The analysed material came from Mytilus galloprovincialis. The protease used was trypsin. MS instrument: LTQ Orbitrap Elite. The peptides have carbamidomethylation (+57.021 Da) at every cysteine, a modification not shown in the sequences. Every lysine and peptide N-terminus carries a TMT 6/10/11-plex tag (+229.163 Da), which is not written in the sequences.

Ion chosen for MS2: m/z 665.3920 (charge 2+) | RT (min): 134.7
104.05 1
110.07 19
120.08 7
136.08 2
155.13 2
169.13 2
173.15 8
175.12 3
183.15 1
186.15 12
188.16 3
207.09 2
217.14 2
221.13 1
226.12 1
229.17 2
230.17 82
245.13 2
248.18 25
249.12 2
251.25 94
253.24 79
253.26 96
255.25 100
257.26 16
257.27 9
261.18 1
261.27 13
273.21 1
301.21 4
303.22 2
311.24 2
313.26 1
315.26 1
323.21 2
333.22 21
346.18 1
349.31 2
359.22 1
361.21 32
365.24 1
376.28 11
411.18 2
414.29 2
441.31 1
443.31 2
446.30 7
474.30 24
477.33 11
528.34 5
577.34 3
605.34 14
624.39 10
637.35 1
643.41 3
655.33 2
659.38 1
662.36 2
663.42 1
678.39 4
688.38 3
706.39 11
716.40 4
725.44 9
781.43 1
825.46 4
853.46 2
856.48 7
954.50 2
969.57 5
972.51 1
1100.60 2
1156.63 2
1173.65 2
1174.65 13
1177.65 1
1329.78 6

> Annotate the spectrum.
y1 376.28
y2 477.33
y3 624.39
y4 725.44
y5 856.48
y6 969.57
b1 361.21
b2 474.30
b3 605.34
b4 706.39
b5 853.46
b6 954.50
b4-H2O 688.38
a1 333.22
a2 446.30
a3 577.34
a4 678.39
a5 825.46
precursor 1329.78
int. LMT 346.18
imm. M 104.05
imm. F 120.08
intact tag 230.17

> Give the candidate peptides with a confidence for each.
MLMTFTK
P(correct): 0.99

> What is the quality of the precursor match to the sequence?
The calculated m/z equals 665.3874; accordingly, the error equals +7.0 ppm.

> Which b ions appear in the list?
b1, b2, b3, b4, b5 and b6.